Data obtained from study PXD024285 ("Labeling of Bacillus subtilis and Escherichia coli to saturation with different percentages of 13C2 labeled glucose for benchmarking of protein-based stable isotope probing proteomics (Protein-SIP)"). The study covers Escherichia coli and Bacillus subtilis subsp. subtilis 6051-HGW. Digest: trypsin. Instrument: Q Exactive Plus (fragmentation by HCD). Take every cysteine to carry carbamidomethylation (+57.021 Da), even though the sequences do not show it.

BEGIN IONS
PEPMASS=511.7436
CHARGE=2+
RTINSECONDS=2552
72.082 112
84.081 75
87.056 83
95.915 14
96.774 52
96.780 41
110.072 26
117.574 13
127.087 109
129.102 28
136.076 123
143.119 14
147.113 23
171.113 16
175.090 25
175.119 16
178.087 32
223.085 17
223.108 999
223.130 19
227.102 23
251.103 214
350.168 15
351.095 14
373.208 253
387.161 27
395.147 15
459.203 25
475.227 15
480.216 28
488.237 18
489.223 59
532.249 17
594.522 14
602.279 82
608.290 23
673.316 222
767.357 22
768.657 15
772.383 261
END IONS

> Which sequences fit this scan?
SYVANDPEK, 0.99

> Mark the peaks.
72.082: imm(V), 84.081: imm(K-NH3), 87.056: imm(N), 129.102: y1-H2O, 136.076: imm(Y), 143.119: internal-VA-CO, 147.113: y1, 171.113: internal-VA, 223.108: a2, 227.102: internal-PE, 251.103: b2, 350.168: b3, 373.208: y3, 488.237: y4, 602.279: y5, 673.316: y6, 772.383: y7

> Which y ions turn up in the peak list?
y1, y3, y4, y5, y6 and y7.